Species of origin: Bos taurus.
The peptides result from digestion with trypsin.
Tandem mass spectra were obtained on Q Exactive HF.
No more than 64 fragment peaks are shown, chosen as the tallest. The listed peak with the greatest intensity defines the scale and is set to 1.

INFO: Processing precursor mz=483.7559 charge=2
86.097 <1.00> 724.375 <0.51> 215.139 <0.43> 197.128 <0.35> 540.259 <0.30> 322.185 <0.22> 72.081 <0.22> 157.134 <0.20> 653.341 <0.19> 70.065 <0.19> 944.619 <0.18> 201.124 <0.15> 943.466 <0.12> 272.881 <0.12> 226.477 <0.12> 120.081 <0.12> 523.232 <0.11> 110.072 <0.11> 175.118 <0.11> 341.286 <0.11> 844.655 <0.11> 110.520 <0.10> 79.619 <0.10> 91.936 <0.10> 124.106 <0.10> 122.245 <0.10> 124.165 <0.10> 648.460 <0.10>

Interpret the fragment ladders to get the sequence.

Precursor at m/z 483.7559 and 2+, hence neutral mass 965.497 Da.

y series, C-terminal end first, starting from the mass of water plus a proton (19.018):
y1 175.118: +156.100 = R
y2 322.185: +147.067 = F
y? 540.259: +218.074 = a mass that would fit A + M(+15.99), or M + S
y? 653.341: +113.082 = L/I
y? 724.375: +71.034 = A
Subtract the last y ion from the whole peptide (MH+): 242.13 = a mass that would fit E + L/I, or K + N

So far the sequence reads [gap 242.13]AL[gap 218.074]FR, with masses in place of the unread parts. I and L are not distinguished.

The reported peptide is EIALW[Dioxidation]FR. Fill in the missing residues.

Gap 242.13 -> EI (242.127)
Gap 218.074 -> W[Dioxidation] (218.069)
The whole peptide comes to 965.497 Da, against 965.497 measured.

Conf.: 0.90
Interpreted peaks: 175.118 -> y1; 322.185 -> y2; 540.259 -> y3; 653.341 -> y4; 724.375 -> y5; 523.232 -> y3-NH3; 215.139 -> a2; 86.097 -> immonium L/I; 120.081 -> immonium F